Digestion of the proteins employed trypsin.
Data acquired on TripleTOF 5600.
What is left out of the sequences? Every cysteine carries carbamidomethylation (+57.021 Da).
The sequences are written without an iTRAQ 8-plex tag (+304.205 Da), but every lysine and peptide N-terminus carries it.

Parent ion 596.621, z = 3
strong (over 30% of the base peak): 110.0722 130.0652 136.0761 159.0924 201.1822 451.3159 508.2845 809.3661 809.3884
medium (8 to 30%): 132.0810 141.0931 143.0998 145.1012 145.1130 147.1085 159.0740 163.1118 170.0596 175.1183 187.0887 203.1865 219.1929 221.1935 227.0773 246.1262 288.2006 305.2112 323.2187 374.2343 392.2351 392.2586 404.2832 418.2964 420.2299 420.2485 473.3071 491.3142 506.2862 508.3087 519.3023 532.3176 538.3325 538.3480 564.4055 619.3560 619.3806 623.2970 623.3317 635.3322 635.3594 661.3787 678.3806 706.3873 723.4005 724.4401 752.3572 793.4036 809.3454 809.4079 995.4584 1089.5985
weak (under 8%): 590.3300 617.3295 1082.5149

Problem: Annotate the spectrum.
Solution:
  175.12 y1 +R
  288.20 y2 +I
  508.28 y4 +GY
  752.36 y6 +ED
  809.39 y7 +G
  995.46 y8 +W
  706.39 b4
  793.40 b5 +S
  617.33 b3-H2O
  136.08 Imm-Y
  159.09 Imm-W
  305.21 whole tag

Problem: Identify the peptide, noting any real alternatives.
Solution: SWGASWGEDGYIR (high, 99%)

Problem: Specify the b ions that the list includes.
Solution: b4 and b5.

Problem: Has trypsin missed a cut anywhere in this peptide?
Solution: The peptide contains none.

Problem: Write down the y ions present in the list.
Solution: y1, y2, y4, y6, y7 and y8.

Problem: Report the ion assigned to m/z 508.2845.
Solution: Peak at m/z 508.2845, assigned y4: the last 4 residues (GYIR), charge 1+.